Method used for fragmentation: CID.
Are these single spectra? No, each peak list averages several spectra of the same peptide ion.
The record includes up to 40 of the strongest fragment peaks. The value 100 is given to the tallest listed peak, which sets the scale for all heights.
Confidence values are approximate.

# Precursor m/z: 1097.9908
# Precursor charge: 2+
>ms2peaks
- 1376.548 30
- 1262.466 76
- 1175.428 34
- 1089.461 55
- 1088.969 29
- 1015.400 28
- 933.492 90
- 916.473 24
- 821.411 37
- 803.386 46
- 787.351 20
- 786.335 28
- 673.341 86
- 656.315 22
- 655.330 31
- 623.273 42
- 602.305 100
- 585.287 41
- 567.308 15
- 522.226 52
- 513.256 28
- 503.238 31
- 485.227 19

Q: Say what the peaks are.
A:
522.23 → y4
623.27 → y5 +T
786.34 → y6 +Y
1015.40 → y8 +ND
1175.43 → y9 +C[+57.0215]
1262.47 → y10 +S
503.24 → b5
602.31 → b6 +V
673.34 → b7 +A
933.49 → b9 +FL
485.23 → b5-H2O
655.33 → b7-H2O
656.32 → b7-NH3
803.39 → b8-NH3
1088.97 → precursor-H2O++
1089.46 → precursor-NH3++
787.35 → y6 13C

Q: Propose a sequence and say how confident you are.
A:
1. LSSTNVAFLSC[+57.0215]NDYTSC[+57.0215]QK (0.99)

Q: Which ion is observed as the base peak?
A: The peak at m/z 602.305 comes from b6, that is, the first 6 residues (LSSTNV), charge 1+.

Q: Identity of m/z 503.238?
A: The annotation at m/z 503.238 is b5, which stands for the first 5 residues (LSSTN), charge 1+.